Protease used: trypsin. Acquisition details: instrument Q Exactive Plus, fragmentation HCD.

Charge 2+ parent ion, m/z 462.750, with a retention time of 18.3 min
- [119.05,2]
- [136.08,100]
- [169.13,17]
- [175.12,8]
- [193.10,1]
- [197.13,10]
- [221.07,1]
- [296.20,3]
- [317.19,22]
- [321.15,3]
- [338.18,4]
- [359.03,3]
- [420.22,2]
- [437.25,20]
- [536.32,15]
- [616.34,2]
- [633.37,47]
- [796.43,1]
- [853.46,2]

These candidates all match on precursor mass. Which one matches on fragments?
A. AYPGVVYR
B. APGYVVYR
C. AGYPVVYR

Choice C (AGYPVVYR). Match counts for b and y ions: 5 for A, 5 for B and 8 for C.

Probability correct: 0.99
Annotation: imm. Y = 136.08; internal PV-CO = 169.13; y1 = 175.12; internal PV = 197.13; internal PVV = 296.20; y5^2+ = 317.19; y2-NH3 = 321.15; y2 = 338.18; y3-NH3 = 420.22; y3 = 437.25; y4 = 536.32; y5-NH3 = 616.34; y5 = 633.37; y6 = 796.43; y7 = 853.46